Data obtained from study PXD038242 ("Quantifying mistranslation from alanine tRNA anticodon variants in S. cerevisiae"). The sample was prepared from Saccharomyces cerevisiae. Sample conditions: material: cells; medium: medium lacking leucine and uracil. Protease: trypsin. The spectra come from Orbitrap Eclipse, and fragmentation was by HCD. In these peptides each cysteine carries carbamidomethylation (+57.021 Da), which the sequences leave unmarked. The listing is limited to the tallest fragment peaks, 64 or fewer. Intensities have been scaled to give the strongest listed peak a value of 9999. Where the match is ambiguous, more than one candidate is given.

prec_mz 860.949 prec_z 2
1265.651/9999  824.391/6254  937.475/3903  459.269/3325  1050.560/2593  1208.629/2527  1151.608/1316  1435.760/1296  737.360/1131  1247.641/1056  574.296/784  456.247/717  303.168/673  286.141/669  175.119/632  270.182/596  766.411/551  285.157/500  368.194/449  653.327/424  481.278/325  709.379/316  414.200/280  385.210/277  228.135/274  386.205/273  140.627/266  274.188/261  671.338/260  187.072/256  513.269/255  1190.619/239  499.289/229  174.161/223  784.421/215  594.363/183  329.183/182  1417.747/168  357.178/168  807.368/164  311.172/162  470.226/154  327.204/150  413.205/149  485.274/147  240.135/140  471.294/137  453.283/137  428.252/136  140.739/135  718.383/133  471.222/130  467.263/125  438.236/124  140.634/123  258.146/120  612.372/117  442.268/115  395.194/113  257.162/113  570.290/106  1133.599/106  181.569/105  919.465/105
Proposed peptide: ADVK[Acetyl]GGTLISYDGQVR
Est. probability: 99%
Alternative assignments: none in contention
PTMs: acetylation on K4 | Calculated monoisotopic mass: 1719.8792 Da | Matched intensity: 90% | Bond coverage: 13 of 15
Interpreted peaks:
* 1265.651 = y12
* 824.391 = y7
* 937.475 = y8
* 459.269 = y4
* 1050.560 = y9
* 1208.629 = y11
* 1151.608 = y10
* 1435.760 = y13
* 737.360 = y6
* 1247.641 = y12-18
* 574.296 = y5
* 456.247 = b4
* 286.141 = b3
* 175.119 = y1
* 270.182 = int(VK[Acetyl])
* 766.411 = b8-18
* 285.157 = int(K[Acetyl]GG)
* 653.327 = b7-18
* 709.379 = y13-18(2+)
* 385.210 = int(DVK[Acetyl])
* 228.135 = int(K[Acetyl]G)
* 386.205 = int(K[Acetyl]GGT)
* 274.188 = y2
* 671.338 = b7
* 187.072 = b2
* 513.269 = b5
* 1190.619 = y11-18
* 784.421 = b8
* 329.183 = int(GGTL)
* 1417.747 = y13-18
* 807.368 = y7-17
* 327.204 = int(VK[Acetyl]G)
* 485.274 = a5
* 428.252 = a4
* 718.383 = y13(2+)
* 438.236 = b4-18
* 258.146 = a3
* 257.162 = y2-17
* 570.290 = b6
* 1133.599 = y10-18
* 919.465 = y8-18